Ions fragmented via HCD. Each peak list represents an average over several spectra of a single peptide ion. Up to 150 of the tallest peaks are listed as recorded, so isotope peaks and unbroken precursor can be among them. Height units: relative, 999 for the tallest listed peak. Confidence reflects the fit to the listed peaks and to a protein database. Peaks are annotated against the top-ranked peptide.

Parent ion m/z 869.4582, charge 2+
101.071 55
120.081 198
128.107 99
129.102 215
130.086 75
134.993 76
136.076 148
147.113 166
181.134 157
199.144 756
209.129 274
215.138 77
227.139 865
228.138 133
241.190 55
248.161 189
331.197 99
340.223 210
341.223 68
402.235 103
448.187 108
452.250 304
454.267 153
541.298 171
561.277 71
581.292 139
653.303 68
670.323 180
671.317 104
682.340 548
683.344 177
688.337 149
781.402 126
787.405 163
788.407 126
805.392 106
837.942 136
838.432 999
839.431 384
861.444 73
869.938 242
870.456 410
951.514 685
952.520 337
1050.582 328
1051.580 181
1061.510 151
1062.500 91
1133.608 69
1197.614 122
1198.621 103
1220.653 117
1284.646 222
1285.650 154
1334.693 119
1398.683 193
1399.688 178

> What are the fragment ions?
147.113 y1 +K | 248.161 y2 +T | 452.250 y4 +GF | 581.292 y5 +E | 682.340 y6 +T | 781.402 y7 +V | 838.432 y8 +G | 951.514 y9 +I | 1050.582 y10 +V | 1197.614 y11 +M[Oxidation] | 1284.646 y12 +S | 1398.683 y13 +N | 227.139 b2 +[Acetyl]-AL | 340.223 b3 +L | 454.267 b4 +N | 541.298 b5 +S | 688.337 b6 +M[Oxidation] | 787.405 b7 +V | 129.102 y1-H2O | 130.086 y1-NH3 | 1133.608 y11-CH4SO | 1220.653 y12-CH4SO | 1334.693 y13-CH4SO | 209.129 b2-H2O | 670.323 b6-H2O | 199.144 a2 | 228.138 int. LN | 341.223 int. LLN | 448.187 int. NSM[Oxidation]V | 120.081 Imm-F | 671.317 b6-H2O isotope | 683.344 y6 isotope | 788.407 b7 isotope | 839.431 y8 isotope | 952.520 y9 isotope | 1051.580 y10 isotope | 1198.621 y11 isotope | 1285.650 y12 isotope | 1399.688 y13 isotope

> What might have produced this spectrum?
[Acetyl]-ALLNSM[Oxidation]VIGVTEGFTK
Confidence in the match: confident, 99%

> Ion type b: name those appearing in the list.
b2, b3, b4, b5, b6 and b7.

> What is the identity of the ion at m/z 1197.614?
m/z 1197.614 corresponds to y11, i.e. the last 11 residues (MVIGVTEGFTK), charge 1+.

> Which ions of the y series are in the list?
y1, y2, y4, y5, y6, y7, y8, y9, y10, y11, y12 and y13.

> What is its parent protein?
Large ribosomal subunit protein uL6 (rplF, P0AG55), residues 70 to 85.